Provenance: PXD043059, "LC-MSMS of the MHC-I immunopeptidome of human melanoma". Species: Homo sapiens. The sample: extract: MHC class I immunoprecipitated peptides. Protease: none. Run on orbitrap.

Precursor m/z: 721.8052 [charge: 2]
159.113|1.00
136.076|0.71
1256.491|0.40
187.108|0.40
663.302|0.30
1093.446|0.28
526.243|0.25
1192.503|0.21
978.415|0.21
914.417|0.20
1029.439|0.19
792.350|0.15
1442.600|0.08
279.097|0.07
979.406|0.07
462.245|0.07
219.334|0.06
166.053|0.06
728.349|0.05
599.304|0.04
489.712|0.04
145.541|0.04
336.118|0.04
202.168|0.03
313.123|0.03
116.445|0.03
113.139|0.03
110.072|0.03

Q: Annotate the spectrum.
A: 166.05: y1, 313.12: y2, 526.24: y4, 663.30: y5, 792.35: y6, 978.42: y8, 489.71: y8++, 1093.45: y9, 1256.49: y10, 187.11: b2, 462.25: y4-CH4SO, 599.30: y5-CH4SO, 728.35: y6-CH4SO, 914.42: y8-CH4SO, 1029.44: y9-CH4SO, 1192.50: y10-CH4SO, 159.11: a2, 1442.60: precursor, 279.10: internal YD, 336.12: internal YDG, 110.07: imm. H, 136.08: imm. Y

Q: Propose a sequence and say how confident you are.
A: SVYDGEEHGRFM(ox)
Probability: 99%